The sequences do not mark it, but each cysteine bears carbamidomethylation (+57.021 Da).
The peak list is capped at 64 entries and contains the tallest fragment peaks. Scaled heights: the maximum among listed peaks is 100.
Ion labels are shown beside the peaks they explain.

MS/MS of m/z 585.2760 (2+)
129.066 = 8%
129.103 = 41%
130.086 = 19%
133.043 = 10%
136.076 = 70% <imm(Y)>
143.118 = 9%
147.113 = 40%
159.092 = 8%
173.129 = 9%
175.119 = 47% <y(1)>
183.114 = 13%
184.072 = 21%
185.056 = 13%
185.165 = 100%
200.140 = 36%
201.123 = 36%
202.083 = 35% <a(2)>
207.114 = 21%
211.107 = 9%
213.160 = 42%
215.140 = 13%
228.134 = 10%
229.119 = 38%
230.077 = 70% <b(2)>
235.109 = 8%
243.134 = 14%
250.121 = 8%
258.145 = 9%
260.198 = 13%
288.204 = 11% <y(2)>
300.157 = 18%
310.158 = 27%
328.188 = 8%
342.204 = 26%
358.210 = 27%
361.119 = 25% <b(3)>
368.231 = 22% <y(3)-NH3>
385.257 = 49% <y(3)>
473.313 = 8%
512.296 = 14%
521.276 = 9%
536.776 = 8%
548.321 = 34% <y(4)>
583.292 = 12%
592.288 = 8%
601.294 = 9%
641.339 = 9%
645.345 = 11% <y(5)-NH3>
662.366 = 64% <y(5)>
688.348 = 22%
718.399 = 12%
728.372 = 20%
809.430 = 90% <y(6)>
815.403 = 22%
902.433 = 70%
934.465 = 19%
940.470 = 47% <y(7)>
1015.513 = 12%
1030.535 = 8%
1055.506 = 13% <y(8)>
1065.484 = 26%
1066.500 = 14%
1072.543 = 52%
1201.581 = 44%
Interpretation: NDMFNYPLR
ID confidence: 0.99
PTMs: none
Molecular formula: C52H76N14O15S
Precursor mass error: +3.3 ppm
Share of listed intensity explained: 36%
Bonds covered: 8 of 8
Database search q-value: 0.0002
Probably mixed in: IVEVIEGLSSSESHIR [z=3] - b(2) 213.160, b(3) 342.204, y(4) 512.296, y(5) 641.339, y(6) 728.372, y(7) 815.403, y(8) 902.433, y(9) 1015.513, y(10) 1072.543, y(11) 1201.581

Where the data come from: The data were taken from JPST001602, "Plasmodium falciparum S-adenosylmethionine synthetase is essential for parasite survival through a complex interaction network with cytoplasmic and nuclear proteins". Enzyme used for proteolysis: trypsin. Fragmentation: HCD.